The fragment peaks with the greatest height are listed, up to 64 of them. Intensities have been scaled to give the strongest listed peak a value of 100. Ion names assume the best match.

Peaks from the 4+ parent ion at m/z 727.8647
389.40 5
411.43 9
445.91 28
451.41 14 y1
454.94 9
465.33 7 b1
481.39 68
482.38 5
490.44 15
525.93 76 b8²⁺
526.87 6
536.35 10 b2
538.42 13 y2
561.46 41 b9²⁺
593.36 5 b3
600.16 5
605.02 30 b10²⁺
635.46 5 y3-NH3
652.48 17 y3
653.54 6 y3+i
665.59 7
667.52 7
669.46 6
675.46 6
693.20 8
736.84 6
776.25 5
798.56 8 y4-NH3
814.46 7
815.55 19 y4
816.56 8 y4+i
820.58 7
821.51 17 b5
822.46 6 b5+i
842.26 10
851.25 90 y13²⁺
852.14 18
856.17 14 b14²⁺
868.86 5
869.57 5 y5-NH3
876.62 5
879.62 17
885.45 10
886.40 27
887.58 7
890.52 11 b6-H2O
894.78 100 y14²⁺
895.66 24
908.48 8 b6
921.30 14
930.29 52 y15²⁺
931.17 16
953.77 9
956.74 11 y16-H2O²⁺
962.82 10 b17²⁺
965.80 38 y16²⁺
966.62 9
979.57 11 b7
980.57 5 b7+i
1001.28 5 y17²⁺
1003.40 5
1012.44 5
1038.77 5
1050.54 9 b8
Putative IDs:
#1 [iTRAQ8plex]-C[Carbamidomethyl]AGEVSAAASNN[Deamidated]IC[Carbamidomethyl]GVGVAYNSK[iTRAQ8plex] (confidence 50%)
#2 [iTRAQ8plex]-C[Carbamidomethyl]AGEVSAAASN[Deamidated]NIC[Carbamidomethyl]GVGVAYNSK[iTRAQ8plex] (confidence 40%)
Neutral mass: 2907.430 Da

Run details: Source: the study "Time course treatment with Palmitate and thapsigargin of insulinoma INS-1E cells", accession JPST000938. Source organism: Rattus rattus. Rat INS-1E insulinoma cells were treated with palmitate or thapsigargin over a time course (0, 4, 16, 24 h) in biological duplicate, each set labelled with iTRAQ 8-plex. The study maps the beta-cell proteome response to lipotoxicity and ER stress. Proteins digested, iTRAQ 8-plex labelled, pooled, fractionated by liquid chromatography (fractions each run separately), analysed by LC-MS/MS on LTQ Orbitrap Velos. Experimental condition: material: INS-1E insulinoma cells; strain: INS-1E. The digesting enzyme was trypsin. Data were collected with CID fragmentation on LTQ Orbitrap Velos. MS2 resolution: low (0.5 m/z tolerance).